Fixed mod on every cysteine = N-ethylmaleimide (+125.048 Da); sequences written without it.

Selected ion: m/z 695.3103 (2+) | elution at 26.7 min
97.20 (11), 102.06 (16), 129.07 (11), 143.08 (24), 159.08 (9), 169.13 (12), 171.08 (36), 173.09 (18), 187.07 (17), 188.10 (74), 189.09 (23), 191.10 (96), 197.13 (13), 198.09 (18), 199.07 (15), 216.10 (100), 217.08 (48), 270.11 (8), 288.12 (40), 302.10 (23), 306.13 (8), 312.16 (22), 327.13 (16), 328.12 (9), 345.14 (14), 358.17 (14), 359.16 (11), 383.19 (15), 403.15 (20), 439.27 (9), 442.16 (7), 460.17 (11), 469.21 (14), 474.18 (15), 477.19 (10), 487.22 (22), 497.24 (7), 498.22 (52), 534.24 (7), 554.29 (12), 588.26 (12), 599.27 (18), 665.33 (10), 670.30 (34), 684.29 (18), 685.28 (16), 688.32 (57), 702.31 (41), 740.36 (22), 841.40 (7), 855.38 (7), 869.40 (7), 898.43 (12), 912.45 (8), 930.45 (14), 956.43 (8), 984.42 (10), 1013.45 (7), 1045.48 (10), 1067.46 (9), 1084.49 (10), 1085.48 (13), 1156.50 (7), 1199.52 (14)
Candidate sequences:
- NTEDK[+114.0429]PVDADTA - 99%
Modified residues: a diglycine remnant of ubiquitin on K5; Chemical formula: C55H88N16O26; Calculated monoisotopic mass: 1388.6056 Da; Error: +0.3 ppm; Source protein: 32 kDa GBP (lec-2, Q20684); Taxon: Caenorhabditis elegans; Neutral mass: 1388.606 Da; Cleavage: one end was not made by the enzyme
Annotation:
97.20 11 ?
102.06 16 imm E
129.07 11 ?
143.08 24 ?
159.08 9 int. DA-CO
169.13 12 int. PV-CO
171.08 36 ?
173.09 18 y2-H2O
187.07 17 int. DA
188.10 74 a2
189.09 23 int. DT-CO
191.10 96 y2
197.13 13 int. PV
198.09 18 b2-H2O
199.07 15 b2-NH3
216.10 100 b2
217.08 48 int. DT
270.11 8 ?
288.12 40 y3-H2O
302.10 23 int. DAD
306.13 8 y3
312.16 22 int. PVD
327.13 16 b3-H2O
328.12 9 b3-NH3
345.14 14 b3
358.17 14 int. DK[+114.0429]
359.16 11 y4-H2O
383.19 15 int. PVDA
403.15 20 int. DADT
439.27 9 int. K[+114.0429]PV
442.16 7 b4-H2O
460.17 11 b4
469.21 14 int. EDK[+114.0429]-H2O
474.18 15 y5-H2O
477.19 10 ?
487.22 22 int. EDK[+114.0429]
497.24 7 ?
498.22 52 b8-H2O++
534.24 7 b9-NH3++
554.29 12 int. DK[+114.0429]PV
588.26 12 int. TEDK[+114.0429]
599.27 18 int. PVDADT
665.33 10 ?
670.30 34 y7-H2O
684.29 18 b5-H2O
685.28 16 b5-NH3
688.32 57 y7
702.31 41 b5
740.36 22 ?
841.40 7 ?
855.38 7 ?
869.40 7 ?
898.43 12 b7
912.45 8 y8-H2O
930.45 14 y8
956.43 8 ?
984.42 10 ?
1013.45 7 b8
1045.48 10 y9
1067.46 9 b9-NH3
1084.49 10 b9
1085.48 13 ?
1156.50 7 y10-H2O
1199.52 14 b10

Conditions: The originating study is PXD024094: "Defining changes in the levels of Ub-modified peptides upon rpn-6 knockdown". The analysed material came from Caenorhabditis elegans. Sample details: material: whole worms; genotype: wild type; time: day 5 of adulthood; extract: diGly (K-ε-GG) peptide enrichment; treatment: rpn-6 RNAi. Proteolysis: trypsin. These are HCD spectra acquired on Q Exactive HF.